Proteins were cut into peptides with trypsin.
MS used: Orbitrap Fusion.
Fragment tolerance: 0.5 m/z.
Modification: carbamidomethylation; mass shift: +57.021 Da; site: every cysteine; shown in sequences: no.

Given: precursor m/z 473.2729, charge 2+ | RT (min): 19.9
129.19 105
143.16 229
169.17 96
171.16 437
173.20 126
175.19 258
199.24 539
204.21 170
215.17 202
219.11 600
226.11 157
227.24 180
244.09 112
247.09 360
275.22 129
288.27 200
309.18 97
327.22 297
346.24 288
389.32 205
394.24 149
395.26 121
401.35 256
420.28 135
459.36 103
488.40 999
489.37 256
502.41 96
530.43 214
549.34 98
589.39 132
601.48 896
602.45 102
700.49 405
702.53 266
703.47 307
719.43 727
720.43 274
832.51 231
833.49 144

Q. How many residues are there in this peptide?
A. A total of 8 residues.

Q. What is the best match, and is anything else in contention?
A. ENTLSIIR 99%

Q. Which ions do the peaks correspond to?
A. 175.19 y1 | 288.27 y2 | 401.35 y3 | 488.40 y4 | 601.48 y5 | 702.53 y6 | 244.09 b2 | 226.11 b2-H2O | 327.22 b3-H2O | 489.37 y4 isotope | 602.45 y5 isotope

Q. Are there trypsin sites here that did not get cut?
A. Zero.

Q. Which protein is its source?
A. Glycosyl transferase group 1 (Nmar_0116, A9A155), residues 229 to 236.